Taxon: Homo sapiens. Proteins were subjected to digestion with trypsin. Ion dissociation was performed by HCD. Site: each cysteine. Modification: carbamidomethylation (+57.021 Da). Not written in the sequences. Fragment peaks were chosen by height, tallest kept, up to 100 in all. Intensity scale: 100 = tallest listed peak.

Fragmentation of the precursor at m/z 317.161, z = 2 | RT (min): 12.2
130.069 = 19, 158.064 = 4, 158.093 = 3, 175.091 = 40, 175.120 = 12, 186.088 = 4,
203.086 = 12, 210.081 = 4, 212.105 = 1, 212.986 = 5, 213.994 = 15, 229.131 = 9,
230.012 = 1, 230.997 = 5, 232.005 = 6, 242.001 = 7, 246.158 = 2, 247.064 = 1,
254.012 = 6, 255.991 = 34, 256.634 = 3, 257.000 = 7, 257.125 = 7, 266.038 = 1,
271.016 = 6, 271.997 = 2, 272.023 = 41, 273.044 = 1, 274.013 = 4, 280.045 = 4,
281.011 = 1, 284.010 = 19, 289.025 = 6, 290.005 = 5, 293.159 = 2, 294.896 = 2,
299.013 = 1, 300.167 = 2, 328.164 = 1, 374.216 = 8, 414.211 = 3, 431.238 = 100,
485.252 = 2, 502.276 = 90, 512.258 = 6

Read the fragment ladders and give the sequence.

Precursor m/z = 317.161, charge = 2+, neutral mass = 632.307 Da.

y-ion ladder, read starting at the C-terminus, from H2O plus a proton (19.018):
y1 175.120: +156.102 = R
y2 246.158: +71.038 = A
y? 374.216: +128.058 = a gap that may be Q, or A + G (this step gives no order)
y? 431.238: +57.022 = G
y? 502.276: +71.038 = A
Subtract the last y ion from the whole peptide (MH+): 131.04 = M

That gives MAG[128.058 Da]AR; these steps do not settle the rest.

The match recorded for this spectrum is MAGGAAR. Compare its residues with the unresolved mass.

128.058: GA, 128.059 by calculation
Total: 632.306 Da calculated, 632.307 Da from the precursor.

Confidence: 0.99
Matched peaks:
ion	m/z
y1-NH3+	158.093
a2+	175.091
y1+	175.120
internal-AGG	186.088
b2+	203.086
y2-NH3+	229.131
y2+	246.158
internal-AGGA	257.125
y3-NH3+	300.167
y4+	374.216
y5-NH3+	414.211
y5+	431.238
y6-NH3+	485.252
y6+	502.276